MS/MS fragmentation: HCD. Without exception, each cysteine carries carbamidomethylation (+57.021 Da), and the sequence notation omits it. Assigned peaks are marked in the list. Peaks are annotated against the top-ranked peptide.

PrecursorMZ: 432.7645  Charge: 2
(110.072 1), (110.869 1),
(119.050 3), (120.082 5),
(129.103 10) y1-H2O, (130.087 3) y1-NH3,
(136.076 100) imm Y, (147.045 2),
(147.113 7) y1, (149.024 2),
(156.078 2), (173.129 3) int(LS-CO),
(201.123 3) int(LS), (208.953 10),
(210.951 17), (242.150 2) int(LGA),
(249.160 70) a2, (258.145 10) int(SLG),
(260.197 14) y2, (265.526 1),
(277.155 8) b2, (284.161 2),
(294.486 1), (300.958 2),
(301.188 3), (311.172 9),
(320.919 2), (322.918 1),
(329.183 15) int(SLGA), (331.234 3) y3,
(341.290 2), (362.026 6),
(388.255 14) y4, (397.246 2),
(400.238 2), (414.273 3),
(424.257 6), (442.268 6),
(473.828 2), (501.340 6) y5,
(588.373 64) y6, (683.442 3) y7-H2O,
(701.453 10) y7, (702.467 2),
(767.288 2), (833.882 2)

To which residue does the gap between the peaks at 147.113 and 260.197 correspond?
Gap 113.084: leucine or isoleucine (L/I), residue mass 113.084.

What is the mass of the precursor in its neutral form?
A neutral mass of 863.514 Da follows from (m/z − 1.00728) × 2.

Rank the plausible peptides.
YLSLGALK
Confidence: 0.99

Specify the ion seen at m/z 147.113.
m/z 147.113 is assigned as y1, that is, the last residue (K), charge 1+.

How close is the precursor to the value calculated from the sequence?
+3.2 ppm, based on a calculated m/z of 432.7631.

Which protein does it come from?
Zinc finger protein SNAI1 (SNAI1, O95863), residues 163 to 170.

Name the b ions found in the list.
b2.